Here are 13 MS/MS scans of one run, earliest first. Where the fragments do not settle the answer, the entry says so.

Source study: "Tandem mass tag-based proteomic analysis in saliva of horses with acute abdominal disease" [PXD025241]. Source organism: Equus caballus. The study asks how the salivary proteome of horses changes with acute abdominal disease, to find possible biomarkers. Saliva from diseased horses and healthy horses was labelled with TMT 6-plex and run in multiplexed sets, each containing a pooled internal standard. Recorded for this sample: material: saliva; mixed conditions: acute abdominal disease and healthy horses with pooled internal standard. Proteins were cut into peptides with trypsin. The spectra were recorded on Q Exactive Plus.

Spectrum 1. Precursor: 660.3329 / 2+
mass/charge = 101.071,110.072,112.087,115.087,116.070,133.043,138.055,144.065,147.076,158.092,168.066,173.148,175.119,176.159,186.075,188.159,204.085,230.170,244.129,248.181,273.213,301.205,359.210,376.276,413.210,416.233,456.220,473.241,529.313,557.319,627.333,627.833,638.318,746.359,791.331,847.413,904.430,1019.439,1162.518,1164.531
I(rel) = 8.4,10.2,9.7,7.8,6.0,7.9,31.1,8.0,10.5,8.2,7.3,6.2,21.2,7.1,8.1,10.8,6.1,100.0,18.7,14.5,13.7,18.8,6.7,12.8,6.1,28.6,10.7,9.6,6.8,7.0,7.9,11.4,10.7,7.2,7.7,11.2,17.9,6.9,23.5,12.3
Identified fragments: 175.119 (y1 +R), 473.241 (y5), 791.331 (y8 +GC(cam)T), 904.430 (y9 +I), 1019.439 (y10 +D), 301.205 (b1 +(tmt)-A), 416.233 (b2 +D), 529.313 (b3 +I), 746.359 (b5 +GC(cam)), 847.413 (b6 +T), 158.092 (y1-NH3), 456.220 (y5-NH3), 273.213 (a1), 112.087 (Imm-R-NH3), 133.043 (Imm-C(cam)), 230.170 (cleaved tag)
Proposed peptide: (tmt)-ADIGC(cam)TPGSGR (probable, 90%)
Error: +0.8 ppm
Observed mass: 1318.651 Da

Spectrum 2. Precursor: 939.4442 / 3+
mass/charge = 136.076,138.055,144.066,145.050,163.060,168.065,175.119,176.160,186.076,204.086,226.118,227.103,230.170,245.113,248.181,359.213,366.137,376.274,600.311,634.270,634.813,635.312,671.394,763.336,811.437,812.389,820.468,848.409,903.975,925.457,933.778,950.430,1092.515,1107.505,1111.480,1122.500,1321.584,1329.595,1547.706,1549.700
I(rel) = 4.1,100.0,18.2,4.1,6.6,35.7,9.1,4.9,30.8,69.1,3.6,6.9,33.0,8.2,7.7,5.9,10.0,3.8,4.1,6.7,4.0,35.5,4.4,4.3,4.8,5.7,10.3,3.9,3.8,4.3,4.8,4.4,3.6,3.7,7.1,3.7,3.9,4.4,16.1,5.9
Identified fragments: 175.119 (y1 +R), 950.430 (y9), 1547.706 (y15), 359.213 (b1 +(tmt)-E), 634.270 (b3 +C(cam)D), 635.312 (b6 2+ +YK(tmt)D), 812.389 (b9 2+ +PEQ), 933.778 (precursor-NH3 3+), 136.076 (Imm-Y), 230.170 (cleaved tag)
Proposed peptide: (tmt)-EC(cam)DYK(tmt)DPEQAATGEC(cam)TATVGR (probable, 90%)
Error: -1.8 ppm
Observed mass: 2815.311 Da

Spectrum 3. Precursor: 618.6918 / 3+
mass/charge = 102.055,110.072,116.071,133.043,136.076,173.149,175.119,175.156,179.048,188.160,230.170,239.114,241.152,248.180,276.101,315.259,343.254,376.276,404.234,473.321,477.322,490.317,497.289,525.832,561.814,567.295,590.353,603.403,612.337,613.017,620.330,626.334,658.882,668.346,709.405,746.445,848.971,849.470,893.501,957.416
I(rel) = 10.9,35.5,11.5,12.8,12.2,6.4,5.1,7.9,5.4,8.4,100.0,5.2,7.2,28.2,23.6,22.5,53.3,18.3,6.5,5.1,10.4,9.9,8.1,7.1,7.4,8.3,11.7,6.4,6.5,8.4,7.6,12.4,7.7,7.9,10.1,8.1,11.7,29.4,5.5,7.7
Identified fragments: 376.276 (y1 +K(tmt)), 490.317 (y2 +N), 603.403 (y3 +I), 497.289 (b4 2+), 561.814 (b5 2+ +E), 626.334 (b6 2+ +E), 613.017 (precursor-NH3 3+), 102.055 (Imm-E), 136.076 (Imm-Y), 230.170 (cleaved tag)
Proposed peptide: (tmt)-NK(tmt)YEEEINK(tmt) (probable, 85%)
Error: +1.8 ppm
Observed mass: 1853.054 Da

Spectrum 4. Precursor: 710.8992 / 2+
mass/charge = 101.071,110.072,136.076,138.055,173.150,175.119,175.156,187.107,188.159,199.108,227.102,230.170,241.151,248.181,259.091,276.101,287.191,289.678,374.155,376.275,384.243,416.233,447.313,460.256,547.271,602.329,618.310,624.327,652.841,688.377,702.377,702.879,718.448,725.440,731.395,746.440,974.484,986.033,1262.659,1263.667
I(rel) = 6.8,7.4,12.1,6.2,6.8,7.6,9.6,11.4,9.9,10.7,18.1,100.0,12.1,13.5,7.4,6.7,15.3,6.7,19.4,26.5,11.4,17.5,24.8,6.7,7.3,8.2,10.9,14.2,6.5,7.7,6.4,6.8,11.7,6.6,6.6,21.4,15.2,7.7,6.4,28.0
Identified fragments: 376.275 (y1 +K(tmt)), 447.313 (y2 +A), 287.191 (b1 +(tmt)-G), 416.233 (b2 +E), 547.271 (b3 +M), 618.310 (b4 +A), 731.395 (b5 +L), 974.484 (b7 +QD), 702.377 (precursor-NH3 2+), 101.071 (Imm-Q), 230.170 (cleaved tag), 702.879 (precursor-NH3 2+ 13C)
Proposed peptide: (tmt)-GEMALQDAK(tmt) (probable, 95%)
Error: +2.9 ppm
Observed mass: 1419.784 Da

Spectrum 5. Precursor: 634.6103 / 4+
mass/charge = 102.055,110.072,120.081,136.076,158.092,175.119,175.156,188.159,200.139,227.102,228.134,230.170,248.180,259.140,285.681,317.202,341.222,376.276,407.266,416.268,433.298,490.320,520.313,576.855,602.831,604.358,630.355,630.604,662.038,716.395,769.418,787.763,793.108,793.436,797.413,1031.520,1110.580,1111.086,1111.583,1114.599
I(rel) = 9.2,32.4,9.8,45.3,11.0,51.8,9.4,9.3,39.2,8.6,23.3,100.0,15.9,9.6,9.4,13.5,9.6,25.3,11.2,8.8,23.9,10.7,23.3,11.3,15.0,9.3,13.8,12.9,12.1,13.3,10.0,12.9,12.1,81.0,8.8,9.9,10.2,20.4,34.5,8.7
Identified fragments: 175.119 (y1 +R), 797.413 (y7), 1031.520 (y9 +YA), 317.202 (b1 +(tmt)-S), 662.038 (b13 3+), 716.395 (b14 3+ +Y), 787.763 (b16 3+ +LT), 158.092 (y1-NH3), 259.140 (y2-NH3), 630.355 (precursor-NH3 4+), 136.076 (Imm-Y), 230.170 (cleaved tag), 630.604 (precursor-NH3 4+ 13C)
Proposed peptide: (tmt)-SSK(tmt)QSNGK(tmt)YAASSYLTR (probable, 90%)
Error: +2.3 ppm
Observed mass: 2534.412 Da

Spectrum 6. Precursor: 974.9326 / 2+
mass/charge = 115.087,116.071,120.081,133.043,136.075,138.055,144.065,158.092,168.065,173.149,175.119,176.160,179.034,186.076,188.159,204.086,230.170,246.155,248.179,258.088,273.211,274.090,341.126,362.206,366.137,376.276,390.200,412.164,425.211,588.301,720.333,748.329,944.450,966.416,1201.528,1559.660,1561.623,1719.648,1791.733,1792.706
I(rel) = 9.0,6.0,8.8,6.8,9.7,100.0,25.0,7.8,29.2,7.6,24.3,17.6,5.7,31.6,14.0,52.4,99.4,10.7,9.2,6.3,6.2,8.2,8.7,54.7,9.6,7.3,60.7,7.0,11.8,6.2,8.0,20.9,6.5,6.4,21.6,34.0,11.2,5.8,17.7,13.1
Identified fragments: 175.119 (y1 +R), 425.211 (y3 +YS), 944.450 (y8), 1201.528 (y10 +PC(cam)), 1559.660 (y13 +PTC(cam)), 390.200 (b1 +(tmt)-C(cam)), 588.301 (b3 +PT), 748.329 (b4 +C(cam)), 158.092 (y1-NH3), 362.206 (a1), 720.333 (a4), 966.416 (precursor-NH3 2+), 120.081 (Imm-F), 133.043 (Imm-C(cam)), 136.075 (Imm-Y), 230.170 (cleaved tag)
Proposed peptide: (tmt)-C(cam)PTC(cam)PC(cam)ATFAEYSR (probable, 90%)
Error: +1.3 ppm
Observed mass: 1947.851 Da

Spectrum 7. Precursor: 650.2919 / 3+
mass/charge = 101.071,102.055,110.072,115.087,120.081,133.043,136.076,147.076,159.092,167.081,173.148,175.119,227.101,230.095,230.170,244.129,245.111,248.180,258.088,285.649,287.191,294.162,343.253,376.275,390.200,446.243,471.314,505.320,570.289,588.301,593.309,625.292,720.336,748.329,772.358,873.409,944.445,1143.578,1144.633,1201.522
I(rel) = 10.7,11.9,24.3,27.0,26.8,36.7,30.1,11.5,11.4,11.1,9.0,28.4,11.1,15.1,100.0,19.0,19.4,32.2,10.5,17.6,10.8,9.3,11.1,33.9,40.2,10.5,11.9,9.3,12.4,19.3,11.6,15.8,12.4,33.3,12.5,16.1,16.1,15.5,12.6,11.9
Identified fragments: 175.119 (y1 +R), 625.292 (y5), 772.358 (y6 +F), 873.409 (y7 +T), 944.445 (y8 +A), 1201.522 (y10 +PC(cam)), 390.200 (b1 +(tmt)-C(cam)), 588.301 (b3 +PT), 748.329 (b4 +C(cam)), 570.289 (b3-H2O), 720.336 (a4), 102.055 (Imm-E), 120.081 (Imm-F), 133.043 (Imm-C(cam)), 136.076 (Imm-Y), 230.170 (cleaved tag)
Proposed peptide: (tmt)-C(cam)PTC(cam)PC(cam)ATFAEYSR (secure, 99%)
Error: +3.0 ppm
Observed mass: 1947.854 Da

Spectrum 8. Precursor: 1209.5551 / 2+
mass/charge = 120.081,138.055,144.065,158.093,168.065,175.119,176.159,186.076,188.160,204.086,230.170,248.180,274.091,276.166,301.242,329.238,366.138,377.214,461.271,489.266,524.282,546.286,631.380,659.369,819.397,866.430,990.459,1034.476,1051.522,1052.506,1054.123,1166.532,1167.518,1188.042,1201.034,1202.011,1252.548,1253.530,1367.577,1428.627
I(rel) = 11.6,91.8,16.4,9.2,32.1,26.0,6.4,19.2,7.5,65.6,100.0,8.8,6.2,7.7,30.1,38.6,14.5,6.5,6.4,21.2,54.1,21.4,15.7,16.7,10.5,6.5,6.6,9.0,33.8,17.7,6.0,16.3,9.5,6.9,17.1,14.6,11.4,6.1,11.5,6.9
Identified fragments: 175.119 (y1 +R), 276.166 (y2 +T), 377.214 (y3 +T), 524.282 (y4 +F), 866.430 (y7 +IND), 1051.522 (y9 +NA), 1166.532 (y10 +D), 1428.627 (y12 +FD), 329.238 (b1 +(tmt)-V), 489.266 (b2 +C(cam)), 546.286 (b3 +G), 659.369 (b4 +L), 819.397 (b5 +C(cam)), 990.459 (b7 +GN), 1252.548 (b9 +FD), 1367.577 (b10 +D), 158.093 (y1-NH3), 1034.476 (y9-NH3), 301.242 (a1), 461.271 (a2), 631.380 (a4), 1201.034 (precursor-NH3 2+), 120.081 (Imm-F), 230.170 (cleaved tag)
Proposed peptide: (tmt)-VC(cam)GLC(cam)GNFDDNAINDFTTR (secure, 99%)
Error: +0.6 ppm
Observed mass: 2417.096 Da

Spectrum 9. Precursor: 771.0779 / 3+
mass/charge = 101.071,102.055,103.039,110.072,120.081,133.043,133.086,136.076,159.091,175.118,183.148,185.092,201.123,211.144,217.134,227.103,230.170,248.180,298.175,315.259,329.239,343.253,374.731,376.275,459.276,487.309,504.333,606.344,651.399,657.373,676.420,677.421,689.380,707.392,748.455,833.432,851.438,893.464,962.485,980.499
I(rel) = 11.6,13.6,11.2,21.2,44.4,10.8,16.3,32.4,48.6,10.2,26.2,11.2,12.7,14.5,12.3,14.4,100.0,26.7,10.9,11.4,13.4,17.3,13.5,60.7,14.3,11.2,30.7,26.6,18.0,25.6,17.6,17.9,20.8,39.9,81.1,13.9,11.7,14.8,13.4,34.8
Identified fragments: 376.275 (y1 +K(tmt)), 504.333 (y2 +Q), 651.399 (y3 +F), 748.455 (y4 +P), 374.731 (y4 2+), 459.276 (b3 +(tmt)-GAT), 606.344 (b4 +F), 707.392 (b5 +T), 893.464 (b6 +W), 980.499 (b7 +S), 487.309 (y2-NH3), 689.380 (b5-H2O), 962.485 (b7-H2O), 183.148 (internal-PL-CO), 185.092 (internal-SP), 201.123 (internal-LS), 211.144 (internal-PL), 298.175 (internal-SPL), 101.071 (Imm-Q), 120.081 (Imm-F), 159.091 (Imm-W), 230.170 (cleaved tag)
Proposed peptide: (tmt)-GATFTWSPLSGNDPFQK(tmt) (secure, 99%)
Error: +3.0 ppm
Observed mass: 2310.212 Da

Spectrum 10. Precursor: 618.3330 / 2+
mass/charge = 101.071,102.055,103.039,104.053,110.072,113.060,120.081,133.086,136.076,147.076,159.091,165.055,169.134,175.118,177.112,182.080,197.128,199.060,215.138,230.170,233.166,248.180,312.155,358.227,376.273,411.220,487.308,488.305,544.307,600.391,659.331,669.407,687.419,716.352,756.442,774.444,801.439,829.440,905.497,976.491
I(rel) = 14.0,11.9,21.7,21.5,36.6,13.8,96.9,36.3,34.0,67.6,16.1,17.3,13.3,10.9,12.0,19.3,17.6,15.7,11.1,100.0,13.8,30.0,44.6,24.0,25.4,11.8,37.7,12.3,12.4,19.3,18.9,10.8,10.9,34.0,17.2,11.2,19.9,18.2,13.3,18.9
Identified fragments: none
Proposed peptide: no peptide assigned
Observed mass: 1234.651 Da

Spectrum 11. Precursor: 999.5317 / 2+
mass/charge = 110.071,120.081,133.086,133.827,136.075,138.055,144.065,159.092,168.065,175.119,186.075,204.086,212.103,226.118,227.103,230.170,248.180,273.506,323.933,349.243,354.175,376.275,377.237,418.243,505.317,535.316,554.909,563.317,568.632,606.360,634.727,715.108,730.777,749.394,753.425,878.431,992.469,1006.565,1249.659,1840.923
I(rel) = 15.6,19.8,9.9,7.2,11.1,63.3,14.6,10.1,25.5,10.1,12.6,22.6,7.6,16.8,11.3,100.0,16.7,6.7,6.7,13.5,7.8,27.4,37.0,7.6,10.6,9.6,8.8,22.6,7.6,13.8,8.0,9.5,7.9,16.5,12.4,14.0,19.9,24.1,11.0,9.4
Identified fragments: 376.275 (y1 +K(tmt)), 505.317 (y2 +E), 606.360 (y3 +T), 753.425 (y4 +F), 1006.565 (y7 +PGV), 1249.659 (y9 +EN), 377.237 (b1 +(tmt)-F), 563.317 (b2 +W), 749.394 (b3 +W), 878.431 (b4 +E), 992.469 (b5 +N), 349.243 (a1), 535.316 (a2), 120.081 (Imm-F), 159.092 (Imm-W), 230.170 (cleaved tag)
Proposed peptide: (tmt)-FWWENPGVFTEK(tmt) (secure, 99%)
Error: +1.8 ppm
Observed mass: 1997.049 Da

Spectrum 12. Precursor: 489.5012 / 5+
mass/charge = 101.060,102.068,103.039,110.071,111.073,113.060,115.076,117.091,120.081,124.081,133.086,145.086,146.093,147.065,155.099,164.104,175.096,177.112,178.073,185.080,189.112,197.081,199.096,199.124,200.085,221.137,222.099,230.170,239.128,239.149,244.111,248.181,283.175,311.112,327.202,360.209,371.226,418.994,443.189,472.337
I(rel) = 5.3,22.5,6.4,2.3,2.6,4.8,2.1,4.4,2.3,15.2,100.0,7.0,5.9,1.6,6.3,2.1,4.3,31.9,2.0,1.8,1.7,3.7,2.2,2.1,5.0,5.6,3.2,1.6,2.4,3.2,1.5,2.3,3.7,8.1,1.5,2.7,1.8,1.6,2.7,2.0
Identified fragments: none
Proposed peptide: not identified
Observed mass: 2442.470 Da

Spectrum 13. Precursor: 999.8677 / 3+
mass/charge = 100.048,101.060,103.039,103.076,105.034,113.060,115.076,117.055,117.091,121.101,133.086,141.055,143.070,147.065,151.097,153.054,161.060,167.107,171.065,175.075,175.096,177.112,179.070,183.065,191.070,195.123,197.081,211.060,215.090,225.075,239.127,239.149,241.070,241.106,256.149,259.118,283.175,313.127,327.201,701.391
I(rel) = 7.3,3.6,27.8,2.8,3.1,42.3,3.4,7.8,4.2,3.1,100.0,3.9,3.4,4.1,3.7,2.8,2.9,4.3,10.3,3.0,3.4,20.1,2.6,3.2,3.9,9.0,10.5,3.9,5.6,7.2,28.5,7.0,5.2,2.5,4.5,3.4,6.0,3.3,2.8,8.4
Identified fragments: none
Proposed peptide: no peptide assigned
Observed mass: 2996.581 Da